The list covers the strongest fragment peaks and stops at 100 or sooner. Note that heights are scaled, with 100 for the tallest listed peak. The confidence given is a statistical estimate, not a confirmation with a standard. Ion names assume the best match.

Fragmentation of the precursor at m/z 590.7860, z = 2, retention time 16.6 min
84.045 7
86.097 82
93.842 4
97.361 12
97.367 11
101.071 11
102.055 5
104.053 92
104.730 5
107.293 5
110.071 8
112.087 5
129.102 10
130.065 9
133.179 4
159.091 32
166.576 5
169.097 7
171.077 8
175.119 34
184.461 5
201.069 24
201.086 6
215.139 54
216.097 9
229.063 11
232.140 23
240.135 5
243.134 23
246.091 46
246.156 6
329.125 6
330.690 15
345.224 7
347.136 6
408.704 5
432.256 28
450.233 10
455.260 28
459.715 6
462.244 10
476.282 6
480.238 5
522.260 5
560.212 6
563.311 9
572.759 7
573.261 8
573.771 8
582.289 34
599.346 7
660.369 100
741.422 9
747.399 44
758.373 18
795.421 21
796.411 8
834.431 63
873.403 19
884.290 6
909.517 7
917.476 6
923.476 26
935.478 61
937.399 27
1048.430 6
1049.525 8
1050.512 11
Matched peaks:
m/z 175.119: y1
m/z 476.282: y4
m/z 563.311: y5
m/z 660.369: y6
m/z 330.690: y6^2+
m/z 747.399: y7
m/z 834.431: y8
m/z 935.478: y9
m/z 1049.525: y10
m/z 246.091: b2
m/z 347.136: b3
m/z 917.476: y9-18
m/z 229.063: b2-17
m/z 329.125: b3-18
m/z 215.139: internal TI
m/z 216.097: internal NT
m/z 86.097: imm L/I
m/z 104.053: imm M
m/z 112.087: imm R-17
Sequence: MNTSSPSSTIR [0.99]
Modified residues: none | Formula: C46H81N15O19S | Matched intensity: 54% | Bond coverage: 8 of 10 | Protein: Glutathione S-transferase, N-terminal domain (Pden_2289, A1B4D6) | Organism: Paracoccus denitrificans | Precursor neutral mass: 1179.557 Da

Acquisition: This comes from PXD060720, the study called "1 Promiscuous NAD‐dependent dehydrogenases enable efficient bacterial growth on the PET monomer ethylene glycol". The biological material was derived from Paracoccus denitrificans SD1. Sample details: material: cells. Cleavage enzyme: trypsin. The fragmentation method was HCD, and the measurements were made on Orbitrap Exploris 480.